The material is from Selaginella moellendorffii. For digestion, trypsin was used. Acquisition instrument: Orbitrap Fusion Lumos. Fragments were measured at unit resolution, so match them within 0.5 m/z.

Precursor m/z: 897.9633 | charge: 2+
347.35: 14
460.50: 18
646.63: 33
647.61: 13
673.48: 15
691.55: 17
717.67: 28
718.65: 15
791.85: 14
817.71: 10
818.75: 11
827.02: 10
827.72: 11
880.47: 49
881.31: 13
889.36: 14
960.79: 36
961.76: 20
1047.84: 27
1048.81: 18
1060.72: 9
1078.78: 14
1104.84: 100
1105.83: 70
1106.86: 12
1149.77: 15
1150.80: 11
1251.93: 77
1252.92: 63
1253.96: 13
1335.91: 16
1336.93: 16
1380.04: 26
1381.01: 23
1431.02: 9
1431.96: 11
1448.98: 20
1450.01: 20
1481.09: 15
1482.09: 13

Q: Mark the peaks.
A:
347.35: y3
460.50: y4
646.63: y5
717.67: y6
960.79: y8
1047.84: y9
1104.84: y10
1251.93: y11
1380.04: y12
1481.09: y13
791.85: y14²⁺
691.55: b7
1078.78: b11
1149.77: b12
1335.91: b13
1448.98: b14
673.48: b7-H2O
817.71: b9-H2O
1060.72: b11-H2O
1431.96: b14-NH3
889.36: parent-H2O²⁺
647.61: y5 isotope
718.65: y6 isotope
961.76: y8 isotope
1048.81: y9 isotope
1105.83: y10 isotope
1150.80: b12 isotope
1252.92: y11 isotope
1336.93: b13 isotope
1381.01: y12 isotope
1450.01: b14 isotope
1482.09: y13 isotope

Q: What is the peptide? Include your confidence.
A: AAATTQFGSGWAWLSLK (0.99)

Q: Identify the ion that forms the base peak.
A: m/z 1104.84 is y10: the last 10 residues (GSGWAWLSLK), charge 1+.

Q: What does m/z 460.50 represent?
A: The ion y4 accounts for m/z 460.50: the last 4 residues (LSLK), charge 1+.